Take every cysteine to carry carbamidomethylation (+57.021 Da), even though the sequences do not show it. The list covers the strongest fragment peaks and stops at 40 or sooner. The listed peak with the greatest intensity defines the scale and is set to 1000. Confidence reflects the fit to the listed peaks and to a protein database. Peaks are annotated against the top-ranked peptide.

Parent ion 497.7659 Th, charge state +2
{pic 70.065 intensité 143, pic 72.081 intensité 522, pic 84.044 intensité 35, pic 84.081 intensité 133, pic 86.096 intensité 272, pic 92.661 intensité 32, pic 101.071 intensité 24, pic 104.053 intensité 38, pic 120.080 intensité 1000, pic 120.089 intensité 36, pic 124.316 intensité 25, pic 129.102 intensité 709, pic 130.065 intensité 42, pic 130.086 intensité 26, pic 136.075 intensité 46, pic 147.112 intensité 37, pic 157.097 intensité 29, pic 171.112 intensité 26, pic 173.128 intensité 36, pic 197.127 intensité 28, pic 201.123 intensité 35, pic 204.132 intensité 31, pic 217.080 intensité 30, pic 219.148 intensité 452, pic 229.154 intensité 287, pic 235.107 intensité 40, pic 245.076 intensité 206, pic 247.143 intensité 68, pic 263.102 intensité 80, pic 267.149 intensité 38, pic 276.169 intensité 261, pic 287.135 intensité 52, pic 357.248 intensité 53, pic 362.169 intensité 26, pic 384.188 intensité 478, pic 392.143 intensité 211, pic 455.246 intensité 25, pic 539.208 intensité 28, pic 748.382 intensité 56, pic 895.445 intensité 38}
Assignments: 120.080 imm F | 72.081 imm V | 219.148 a2 | 229.154 y2 | 86.096 imm L/I | 276.169 internal-FK | 392.143 internal-FDE | 245.076 internal-DE | 70.065 imm P | 84.081 imm K-NH3 | 263.102 internal-FD | 247.143 b2 | 748.382 y6 | 357.248 y3 | 235.107 internal-FD-CO | 895.445 y7 | 84.044 imm E-H2O | 217.080 internal-DE-CO | 539.208 internal-FDEF | 362.169 b3
Ranked matches:
1. VFDEFKPL (prob. 55%)

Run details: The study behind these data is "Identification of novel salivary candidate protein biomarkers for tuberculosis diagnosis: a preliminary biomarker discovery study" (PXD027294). In terms of species, the sample is from Homo sapiens. Conditions of this sample: material: saliva. Protein digestion was performed with trypsin. The instrument was Q Exactive, and the fragmentation method was HCD.